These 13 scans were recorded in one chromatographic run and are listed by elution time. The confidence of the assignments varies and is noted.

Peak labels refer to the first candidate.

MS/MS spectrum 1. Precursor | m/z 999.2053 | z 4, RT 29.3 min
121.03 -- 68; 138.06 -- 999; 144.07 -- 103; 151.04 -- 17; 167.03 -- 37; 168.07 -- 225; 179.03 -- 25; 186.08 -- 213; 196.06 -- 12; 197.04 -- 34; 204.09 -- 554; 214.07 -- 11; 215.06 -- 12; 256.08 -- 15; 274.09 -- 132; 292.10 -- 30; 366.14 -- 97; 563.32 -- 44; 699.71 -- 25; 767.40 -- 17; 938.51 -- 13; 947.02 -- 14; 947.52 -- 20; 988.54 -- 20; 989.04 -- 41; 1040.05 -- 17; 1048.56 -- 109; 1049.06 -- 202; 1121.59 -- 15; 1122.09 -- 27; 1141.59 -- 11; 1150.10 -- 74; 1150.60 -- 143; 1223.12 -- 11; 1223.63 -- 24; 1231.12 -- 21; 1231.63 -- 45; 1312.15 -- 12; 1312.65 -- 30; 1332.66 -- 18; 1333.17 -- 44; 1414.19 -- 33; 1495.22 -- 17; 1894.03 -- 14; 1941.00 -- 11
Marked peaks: no assignments
Match: no reliable match

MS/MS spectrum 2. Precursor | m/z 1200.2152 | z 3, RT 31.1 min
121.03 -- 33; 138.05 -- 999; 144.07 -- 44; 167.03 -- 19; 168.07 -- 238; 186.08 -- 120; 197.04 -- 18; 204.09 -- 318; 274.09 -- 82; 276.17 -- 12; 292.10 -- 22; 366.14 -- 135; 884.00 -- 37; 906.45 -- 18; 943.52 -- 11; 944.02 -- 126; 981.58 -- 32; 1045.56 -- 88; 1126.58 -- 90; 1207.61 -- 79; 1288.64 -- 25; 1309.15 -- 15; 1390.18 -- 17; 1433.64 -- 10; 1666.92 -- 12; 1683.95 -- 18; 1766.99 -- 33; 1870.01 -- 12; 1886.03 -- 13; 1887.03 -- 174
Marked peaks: y2+ +TR at 276.17, b3+ +[+304.2071]-K[+304.2071]ED at 981.58, HexNAc fragment oxonium at 138.05, HexNAc fragment oxonium at 144.07, HexNAc-2H2O oxonium at 168.07, HexNAc-H2O oxonium at 186.08, HexNAc oxonium at 204.09, NeuAc-H2O oxonium at 274.09, NeuAc oxonium at 292.10, HexHexNAc oxonium at 366.14, Y1++ at 944.02, Y2++ at 1045.56, Y3++ at 1126.58, Y4++ at 1207.61, Y5++ at 1288.64, Y0+ at 1683.95, Y1+ at 1887.03
Match: [+304.2071]-K[+304.2071]EDALN[+1913.6770]ETR with an M+1 precursor
Assignment confidence: 90%
Formula: C132[13C]14H243N21[15N]4O77; Theoretical neutral mass: 3596.6219 Da; Intensity explained: 91%; Bonds covered: 2 of 8; Residues the ladder does not order: K1-D3, A4-E7, T8-R9

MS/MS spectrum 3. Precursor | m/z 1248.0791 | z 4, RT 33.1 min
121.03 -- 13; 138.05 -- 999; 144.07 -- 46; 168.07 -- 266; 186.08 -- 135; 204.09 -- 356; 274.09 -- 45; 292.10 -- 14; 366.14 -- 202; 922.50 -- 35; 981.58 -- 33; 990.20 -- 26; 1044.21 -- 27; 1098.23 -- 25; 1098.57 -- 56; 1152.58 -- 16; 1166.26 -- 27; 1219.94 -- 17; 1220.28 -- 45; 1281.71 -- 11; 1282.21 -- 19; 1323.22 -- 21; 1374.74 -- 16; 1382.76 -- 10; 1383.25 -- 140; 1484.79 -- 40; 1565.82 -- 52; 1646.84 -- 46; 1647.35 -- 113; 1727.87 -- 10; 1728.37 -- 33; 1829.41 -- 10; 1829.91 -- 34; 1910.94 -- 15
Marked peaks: no assignments
Match: none found

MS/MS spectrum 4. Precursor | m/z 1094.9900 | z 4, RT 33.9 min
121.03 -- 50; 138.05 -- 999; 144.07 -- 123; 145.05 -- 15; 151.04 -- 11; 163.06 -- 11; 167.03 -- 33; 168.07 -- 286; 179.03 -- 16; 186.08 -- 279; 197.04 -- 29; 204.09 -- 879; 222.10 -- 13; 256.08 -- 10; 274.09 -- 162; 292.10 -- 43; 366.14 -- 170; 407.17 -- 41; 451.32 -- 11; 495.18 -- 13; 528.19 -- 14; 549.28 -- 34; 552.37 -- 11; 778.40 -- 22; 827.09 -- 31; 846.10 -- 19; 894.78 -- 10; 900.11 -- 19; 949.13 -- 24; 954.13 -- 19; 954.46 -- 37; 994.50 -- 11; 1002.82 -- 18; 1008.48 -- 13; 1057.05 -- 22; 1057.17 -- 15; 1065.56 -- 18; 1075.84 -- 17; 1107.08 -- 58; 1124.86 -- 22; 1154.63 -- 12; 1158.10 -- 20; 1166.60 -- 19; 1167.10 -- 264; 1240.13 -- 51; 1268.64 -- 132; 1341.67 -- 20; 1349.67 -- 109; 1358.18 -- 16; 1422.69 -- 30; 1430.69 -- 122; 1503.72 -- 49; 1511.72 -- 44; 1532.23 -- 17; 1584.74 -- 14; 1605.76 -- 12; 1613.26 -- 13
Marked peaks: y1+ +K[+304.2071] at 451.32, y2+ +T at 552.37, y7+ at 1154.63, b2+ +[+304.2071]-ED at 549.28, HexNAc fragment oxonium at 138.05, HexNAc fragment oxonium at 144.07, HexNAc-2H2O oxonium at 168.07, HexNAc-H2O oxonium at 186.08, HexNAc oxonium at 204.09, NeuAc-H2O oxonium at 274.09, NeuAc oxonium at 292.10, HexHexNAc oxonium at 366.14, Hex2HexNAc oxonium at 528.19, Y1+++ at 778.40, Y1+Fuc+++ at 827.09, Y2+++ at 846.10, Y2+Fuc+++ at 894.78, Y3+++ at 900.11, Y4+++ at 954.13, Y0++ at 1065.56, Y1++ at 1167.10, Y1+Fuc++ at 1240.13, Y2++ at 1268.64, Y2+Fuc++ at 1341.67, Y3++ at 1349.67, Y4++ at 1430.69, Y5++ at 1511.72, Y4+++ isotope at 954.46
Match: [+304.2071]-EDALNETRESETK[+304.2071] with an N-glycan of about 2247 Da, composition not settled
Assignment confidence: 90%

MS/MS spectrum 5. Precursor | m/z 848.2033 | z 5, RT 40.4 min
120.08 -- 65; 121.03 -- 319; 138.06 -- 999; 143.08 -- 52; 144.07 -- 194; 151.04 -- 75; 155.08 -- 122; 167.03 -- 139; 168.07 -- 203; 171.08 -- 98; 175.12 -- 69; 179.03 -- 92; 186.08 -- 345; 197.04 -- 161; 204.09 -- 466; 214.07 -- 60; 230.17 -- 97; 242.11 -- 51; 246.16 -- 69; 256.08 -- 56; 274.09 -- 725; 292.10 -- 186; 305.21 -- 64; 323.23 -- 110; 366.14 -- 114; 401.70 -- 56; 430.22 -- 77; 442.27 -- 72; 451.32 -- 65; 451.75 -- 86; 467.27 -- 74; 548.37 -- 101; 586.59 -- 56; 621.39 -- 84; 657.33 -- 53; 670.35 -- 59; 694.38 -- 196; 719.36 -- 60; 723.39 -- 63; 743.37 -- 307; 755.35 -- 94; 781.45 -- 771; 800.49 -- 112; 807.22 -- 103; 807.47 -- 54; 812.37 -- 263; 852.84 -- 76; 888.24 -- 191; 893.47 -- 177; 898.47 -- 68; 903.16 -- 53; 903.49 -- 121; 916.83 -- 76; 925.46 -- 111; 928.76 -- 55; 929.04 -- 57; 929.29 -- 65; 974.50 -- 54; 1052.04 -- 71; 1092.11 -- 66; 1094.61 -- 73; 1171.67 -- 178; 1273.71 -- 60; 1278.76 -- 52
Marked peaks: no assignments
Match: no reliable match

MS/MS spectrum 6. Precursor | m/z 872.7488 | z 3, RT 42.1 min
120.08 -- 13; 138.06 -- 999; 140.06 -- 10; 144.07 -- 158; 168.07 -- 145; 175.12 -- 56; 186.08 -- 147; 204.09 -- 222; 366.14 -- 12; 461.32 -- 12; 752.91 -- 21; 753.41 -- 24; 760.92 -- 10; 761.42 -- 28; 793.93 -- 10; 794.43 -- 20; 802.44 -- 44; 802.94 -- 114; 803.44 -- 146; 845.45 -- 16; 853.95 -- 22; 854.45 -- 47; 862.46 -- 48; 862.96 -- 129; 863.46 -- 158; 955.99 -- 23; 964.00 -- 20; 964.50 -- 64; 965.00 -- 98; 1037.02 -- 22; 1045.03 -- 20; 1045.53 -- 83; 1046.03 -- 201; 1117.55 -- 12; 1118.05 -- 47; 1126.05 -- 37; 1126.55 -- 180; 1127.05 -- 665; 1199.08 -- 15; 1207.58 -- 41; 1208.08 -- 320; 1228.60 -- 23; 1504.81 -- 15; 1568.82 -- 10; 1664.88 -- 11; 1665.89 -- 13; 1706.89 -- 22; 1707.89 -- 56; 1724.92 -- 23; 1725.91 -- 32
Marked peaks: y1+ +R at 175.12, b1+ +[+304.2071]-R at 461.32, HexNAc fragment oxonium at 138.06, HexNAc fragment oxonium at 144.07, HexNAc-2H2O oxonium at 168.07, HexNAc-H2O oxonium at 186.08, HexNAc oxonium at 204.09, HexHexNAc oxonium at 366.14, Y0++ at 760.92, Y1++ at 862.46, Y2++ at 964.00, Y3++ at 1045.03, Y4++ at 1126.05, imm(F) at 120.08
Match: [+304.2071]-RFN[+1095.3966]GSVSFFR
Assignment confidence: 90%
Formula: C106[13C]7H175N21[15N]2O47; Theoretical neutral mass: 2615.2186 Da; Intensity explained: 41%; Bonds covered: 2 of 9; Residues the ladder does not order: F2-F9

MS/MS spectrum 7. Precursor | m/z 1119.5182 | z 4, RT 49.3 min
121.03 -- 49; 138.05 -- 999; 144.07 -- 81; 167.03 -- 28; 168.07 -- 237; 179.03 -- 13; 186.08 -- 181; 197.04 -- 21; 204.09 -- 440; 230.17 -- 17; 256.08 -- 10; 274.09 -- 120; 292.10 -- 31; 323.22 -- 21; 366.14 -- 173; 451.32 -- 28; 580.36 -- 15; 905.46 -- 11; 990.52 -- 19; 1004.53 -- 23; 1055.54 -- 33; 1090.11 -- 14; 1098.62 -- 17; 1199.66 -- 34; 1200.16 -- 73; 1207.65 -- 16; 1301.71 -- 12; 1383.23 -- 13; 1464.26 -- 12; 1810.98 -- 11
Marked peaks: no assignments
Match: no confident match

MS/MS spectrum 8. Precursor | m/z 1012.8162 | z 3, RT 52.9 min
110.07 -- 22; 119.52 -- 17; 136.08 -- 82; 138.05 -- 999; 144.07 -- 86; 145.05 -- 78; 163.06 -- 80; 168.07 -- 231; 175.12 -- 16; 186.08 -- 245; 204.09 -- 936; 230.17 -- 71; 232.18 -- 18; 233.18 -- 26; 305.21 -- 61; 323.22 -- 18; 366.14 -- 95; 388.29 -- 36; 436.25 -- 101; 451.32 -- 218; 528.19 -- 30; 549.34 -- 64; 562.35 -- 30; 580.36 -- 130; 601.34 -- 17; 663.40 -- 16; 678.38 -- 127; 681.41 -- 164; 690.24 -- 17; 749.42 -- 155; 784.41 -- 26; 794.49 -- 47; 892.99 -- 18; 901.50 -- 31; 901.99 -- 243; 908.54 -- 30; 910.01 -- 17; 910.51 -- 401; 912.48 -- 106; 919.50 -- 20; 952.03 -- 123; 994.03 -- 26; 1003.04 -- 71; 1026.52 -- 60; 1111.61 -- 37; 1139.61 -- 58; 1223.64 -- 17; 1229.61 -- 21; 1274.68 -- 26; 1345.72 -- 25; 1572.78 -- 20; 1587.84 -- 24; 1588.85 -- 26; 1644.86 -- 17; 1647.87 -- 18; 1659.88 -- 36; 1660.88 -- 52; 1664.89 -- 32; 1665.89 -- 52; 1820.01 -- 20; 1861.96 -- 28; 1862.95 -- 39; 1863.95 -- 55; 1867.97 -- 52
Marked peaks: no assignments
Match: no confident match

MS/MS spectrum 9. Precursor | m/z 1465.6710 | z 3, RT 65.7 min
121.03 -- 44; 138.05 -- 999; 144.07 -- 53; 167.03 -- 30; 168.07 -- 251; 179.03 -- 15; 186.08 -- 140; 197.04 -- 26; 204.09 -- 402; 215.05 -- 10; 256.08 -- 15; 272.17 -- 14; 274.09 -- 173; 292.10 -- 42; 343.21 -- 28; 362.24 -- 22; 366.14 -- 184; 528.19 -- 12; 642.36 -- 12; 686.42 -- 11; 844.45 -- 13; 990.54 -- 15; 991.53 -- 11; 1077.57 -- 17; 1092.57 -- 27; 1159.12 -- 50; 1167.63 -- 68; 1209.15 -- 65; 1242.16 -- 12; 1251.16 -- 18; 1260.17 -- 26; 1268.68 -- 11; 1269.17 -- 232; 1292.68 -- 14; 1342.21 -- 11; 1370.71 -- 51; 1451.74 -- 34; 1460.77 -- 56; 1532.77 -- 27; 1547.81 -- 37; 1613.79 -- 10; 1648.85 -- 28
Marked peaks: y2+ +PR at 272.17, y3+ +A at 343.21, y6+ +GLE at 642.36, y8+ +TT at 844.45, y9+ +F at 991.53, y10+ +T at 1092.57, y12+ +SI at 1292.68, y14+ +PA at 1460.77, y15+ +S at 1547.81, y16+ +T at 1648.85, b1+ +[+304.2071]-G at 362.24, b4+ +PNL at 686.42, HexNAc fragment oxonium at 138.05, HexNAc fragment oxonium at 144.07, HexNAc-2H2O oxonium at 168.07, HexNAc-H2O oxonium at 186.08, HexNAc oxonium at 204.09, NeuAc-H2O oxonium at 274.09, NeuAc oxonium at 292.10, HexHexNAc oxonium at 366.14, Hex2HexNAc oxonium at 528.19, Y0++ at 1167.63, Y1++ at 1269.17, Y1+Fuc++ at 1342.21, Y2++ at 1370.71, Y3++ at 1451.74, Y4++ at 1532.77, Y5++ at 1613.79
Match: [+304.2071]-GPN[+2059.7349]LTSPASITFTTGLEAPR with an M+1 precursor
Assignment confidence: 90%
Formula: C176[13C]7H298N30[15N]2O90; Theoretical neutral mass: 4392.9901 Da; Intensity explained: 89%; Bonds covered: 11 of 19; Residues the ladder does not order: P2-L4, P7-A8, S9-I10, G15-E17, P19-R20

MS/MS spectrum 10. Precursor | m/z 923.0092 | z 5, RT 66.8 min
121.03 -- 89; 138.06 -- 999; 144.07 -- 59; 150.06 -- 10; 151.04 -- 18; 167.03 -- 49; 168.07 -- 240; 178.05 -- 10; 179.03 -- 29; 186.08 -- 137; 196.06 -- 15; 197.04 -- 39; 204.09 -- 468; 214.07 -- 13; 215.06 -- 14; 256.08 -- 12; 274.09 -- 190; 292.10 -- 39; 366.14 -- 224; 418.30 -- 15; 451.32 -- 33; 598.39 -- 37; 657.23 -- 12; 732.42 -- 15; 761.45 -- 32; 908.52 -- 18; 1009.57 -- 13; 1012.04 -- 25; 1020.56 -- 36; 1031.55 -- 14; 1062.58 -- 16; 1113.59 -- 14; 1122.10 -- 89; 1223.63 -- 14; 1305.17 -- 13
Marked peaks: y1+ +K[+304.2071] at 451.32, y2+ +F at 598.39, y3+ +Y at 761.45, y4+ +F at 908.52, y5+ +T at 1009.57, b1+ +[+304.2071]-L at 418.30, b4+ +NAE at 732.42, b7+ +NNA at 1031.55, HexNAc fragment oxonium at 138.06, HexNAc fragment oxonium at 144.07, HexNAc-2H2O oxonium at 168.07, HexNAc-H2O oxonium at 186.08, HexNAc oxonium at 204.09, NeuAc-H2O oxonium at 274.09, NeuAc oxonium at 292.10, HexHexNAc oxonium at 366.14, HexHexNAcNeuAc oxonium at 657.23, Y0++ at 1020.56, Y1++ at 1122.10, Y2++ at 1223.63
Match: [+304.2071]-LNAENN[+2569.9046]ATFYFK[+304.2071] with an M+1 precursor
Assignment confidence: 90%
Formula: C180[13C]14H303N25[15N]4O97; Theoretical neutral mass: 4609.0020 Da; Intensity explained: 88%; Bonds covered: 7 of 11; Residues the ladder does not order: N2-E4, N5-A7

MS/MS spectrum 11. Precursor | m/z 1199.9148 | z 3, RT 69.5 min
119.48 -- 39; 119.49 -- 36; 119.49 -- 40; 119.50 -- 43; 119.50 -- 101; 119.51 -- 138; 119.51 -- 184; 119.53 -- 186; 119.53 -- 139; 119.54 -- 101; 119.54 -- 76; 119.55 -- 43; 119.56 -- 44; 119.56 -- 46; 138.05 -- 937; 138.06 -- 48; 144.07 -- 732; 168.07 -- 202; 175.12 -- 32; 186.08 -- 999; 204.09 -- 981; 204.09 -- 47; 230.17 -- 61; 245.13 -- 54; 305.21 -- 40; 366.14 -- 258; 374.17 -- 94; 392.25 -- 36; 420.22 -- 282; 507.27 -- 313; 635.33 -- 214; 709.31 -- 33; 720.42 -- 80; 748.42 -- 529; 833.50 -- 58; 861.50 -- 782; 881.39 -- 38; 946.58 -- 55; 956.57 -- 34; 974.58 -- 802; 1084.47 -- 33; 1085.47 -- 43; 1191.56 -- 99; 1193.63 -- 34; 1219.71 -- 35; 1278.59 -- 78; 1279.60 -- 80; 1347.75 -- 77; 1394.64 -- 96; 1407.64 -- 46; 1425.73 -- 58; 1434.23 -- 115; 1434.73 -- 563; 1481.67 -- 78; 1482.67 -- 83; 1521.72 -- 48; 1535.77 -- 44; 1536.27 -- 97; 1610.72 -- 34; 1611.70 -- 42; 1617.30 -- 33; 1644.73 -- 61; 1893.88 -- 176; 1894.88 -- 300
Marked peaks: y1+ +R at 175.12, y4+ +SGT at 420.22, y7+ +SSD at 709.31, y9+ +AT at 881.39, y12+ +PNV at 1191.56, y13+ +S at 1278.59, y14+ +E at 1407.64, y18+ at 1893.88, b1+ +[+304.2071]-S at 392.25, b2+ +D at 507.27, b3+ +Q at 635.33, b4+ +L at 748.42, b5+ +I at 861.50, b6+ +L at 974.58, b9+ +PFE at 1347.75, b6-H2O+ at 956.57, a4+ at 720.42, a5+ at 833.50, a6+ at 946.58, HexNAc fragment oxonium at 138.05, HexNAc fragment oxonium at 144.07, HexNAc-2H2O oxonium at 168.07, HexNAc-H2O oxonium at 186.08, HexNAc oxonium at 204.09, HexHexNAc oxonium at 366.14, Y0++ at 1434.23, Y1++ at 1535.77, internal PF at 245.13, internal PFE at 374.17, whole tag at 305.21, y13+ isotope at 1279.60, Y1++ isotope at 1536.27, y18+ isotope at 1894.88
Match: [+304.2071]-SDQLILPFELESPNVATSSDSGTR, carrying O-linked sugar of composition HexNAc2Hex2 (+730.264 Da) at an undetermined site
Assignment confidence: 90%

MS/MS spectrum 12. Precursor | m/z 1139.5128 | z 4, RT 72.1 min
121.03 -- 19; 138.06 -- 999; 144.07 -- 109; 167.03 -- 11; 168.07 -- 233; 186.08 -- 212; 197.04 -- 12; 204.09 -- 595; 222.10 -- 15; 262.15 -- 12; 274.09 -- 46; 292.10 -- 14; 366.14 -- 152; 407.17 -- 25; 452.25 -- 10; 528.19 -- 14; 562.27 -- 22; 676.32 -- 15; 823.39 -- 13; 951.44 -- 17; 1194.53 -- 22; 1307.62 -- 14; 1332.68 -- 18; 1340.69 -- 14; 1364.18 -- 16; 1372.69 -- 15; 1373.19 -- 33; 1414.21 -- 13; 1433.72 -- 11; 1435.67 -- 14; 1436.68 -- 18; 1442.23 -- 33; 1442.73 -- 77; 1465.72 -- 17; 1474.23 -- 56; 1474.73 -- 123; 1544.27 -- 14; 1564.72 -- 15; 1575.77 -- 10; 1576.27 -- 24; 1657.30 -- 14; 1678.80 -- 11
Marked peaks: no assignments
Match: none found

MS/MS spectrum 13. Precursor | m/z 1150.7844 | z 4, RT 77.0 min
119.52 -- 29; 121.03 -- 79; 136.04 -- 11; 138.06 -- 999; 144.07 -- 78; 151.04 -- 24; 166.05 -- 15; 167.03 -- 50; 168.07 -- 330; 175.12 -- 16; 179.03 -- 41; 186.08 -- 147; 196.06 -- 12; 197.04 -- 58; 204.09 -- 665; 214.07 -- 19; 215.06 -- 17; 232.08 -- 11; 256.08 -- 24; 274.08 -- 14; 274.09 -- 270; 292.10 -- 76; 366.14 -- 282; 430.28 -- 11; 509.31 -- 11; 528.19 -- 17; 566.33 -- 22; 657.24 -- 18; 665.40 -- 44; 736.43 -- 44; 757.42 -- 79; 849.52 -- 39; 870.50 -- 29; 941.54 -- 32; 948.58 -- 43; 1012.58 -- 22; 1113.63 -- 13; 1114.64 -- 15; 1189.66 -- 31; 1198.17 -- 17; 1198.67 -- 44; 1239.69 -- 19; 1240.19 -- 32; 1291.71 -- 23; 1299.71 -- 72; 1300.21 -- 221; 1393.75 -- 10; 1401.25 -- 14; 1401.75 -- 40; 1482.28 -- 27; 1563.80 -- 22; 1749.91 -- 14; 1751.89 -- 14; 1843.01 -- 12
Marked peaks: y1+ +R at 175.12, y4+ +AAL at 430.28, y7+ +PTE at 757.42, y8+ +L at 870.50, y9+ +A at 941.54, y10+ +A at 1012.58, y11+ +T at 1113.63, b2+ +[+304.2071]-GF at 509.31, b3+ +G at 566.33, b4+ +V at 665.40, b5+ +A at 736.43, b6+ +I at 849.52, b7+ +V at 948.58, HexNAc fragment oxonium at 138.06, HexNAc fragment oxonium at 144.07, HexNAc-2H2O oxonium at 168.07, HexNAc-H2O oxonium at 186.08, HexNAc oxonium at 204.09, NeuAc-H2O oxonium at 274.09, NeuAc oxonium at 292.10, HexHexNAc oxonium at 366.14, Hex2HexNAc oxonium at 528.19, HexHexNAcNeuAc oxonium at 657.24, Y0++ at 1198.17, Y1++ at 1299.71, Y2++ at 1401.25, Y3++ at 1482.28, y11+ isotope at 1114.64, Y0++ isotope at 1198.67, Y2++ isotope at 1401.75
Match: [+304.2071]-GFGVAIVGN[+2204.7724]YTAALPTEAALR
Assignment confidence: 90%
Formula: C187[13C]7H312N32[15N]2O92; Theoretical neutral mass: 4599.0956 Da; Intensity explained: 81%; Bonds covered: 13 of 20; Residues the ladder does not order: G1-F2, G8-Y10, P15-E17, A18-L20

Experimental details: The sample analysed here came from Homo sapiens. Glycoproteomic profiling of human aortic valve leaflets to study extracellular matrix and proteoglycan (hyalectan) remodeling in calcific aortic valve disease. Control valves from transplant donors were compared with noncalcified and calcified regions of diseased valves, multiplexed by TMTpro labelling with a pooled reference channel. Guanidine HCl extracts of valve leaflets; reduction, alkylation, trypsin/LysC digestion, C18 cleanup, TMTpro 16plex labelling, HILIC-Z glycopeptide enrichment into 16 fractions; nanoLC C18 on Orbitrap Ascend with HCD-alt-EThcD. Recorded for this sample: material: aortic valve leaflet; extract: guanidine HCl extract, glycopeptide enriched (HILIC-Z); multiplexed groups: control valve, noncalcified and calcified regions of diseased valve, pooled reference. The proteins underwent trypsin digestion. For these measurements the instrument was Orbitrap Ascend and fragmentation was done by HCD.